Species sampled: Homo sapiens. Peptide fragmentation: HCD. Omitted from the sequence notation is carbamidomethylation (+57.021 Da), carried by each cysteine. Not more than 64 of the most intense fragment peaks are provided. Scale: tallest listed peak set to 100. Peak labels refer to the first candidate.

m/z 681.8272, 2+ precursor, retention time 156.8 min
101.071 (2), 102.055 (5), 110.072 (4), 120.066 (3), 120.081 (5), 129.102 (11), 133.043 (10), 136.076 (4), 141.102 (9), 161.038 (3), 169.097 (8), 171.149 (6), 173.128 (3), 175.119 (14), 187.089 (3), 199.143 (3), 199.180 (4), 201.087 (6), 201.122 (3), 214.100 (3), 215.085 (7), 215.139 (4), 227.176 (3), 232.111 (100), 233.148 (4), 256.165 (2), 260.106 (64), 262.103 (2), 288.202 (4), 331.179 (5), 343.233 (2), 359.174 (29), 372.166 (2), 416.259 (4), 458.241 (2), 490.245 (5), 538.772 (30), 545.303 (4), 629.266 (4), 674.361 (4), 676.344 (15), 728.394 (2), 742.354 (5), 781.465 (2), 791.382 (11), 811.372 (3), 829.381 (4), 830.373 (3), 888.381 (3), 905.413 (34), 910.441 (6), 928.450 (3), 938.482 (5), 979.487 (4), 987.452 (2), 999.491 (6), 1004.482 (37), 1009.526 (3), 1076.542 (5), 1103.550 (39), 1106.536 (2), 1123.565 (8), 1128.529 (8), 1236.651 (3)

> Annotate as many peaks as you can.
  101.071 imm(Q)
  102.055 imm(E)
  133.043 a1
  171.149 int VV-CO
  175.119 y1
  199.143 int VV
  232.111 a2
  260.106 b2
  288.202 y2
  331.179 a3
  359.174 b3
  416.259 y3
  458.241 b4
  545.303 y4
  676.344 y5
  888.381 y7-NH3
  905.413 y7
  987.452 y8-NH3
  1004.482 y8
  1103.550 y9

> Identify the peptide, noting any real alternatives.
- CVVVNDMEQLR, very high, 99%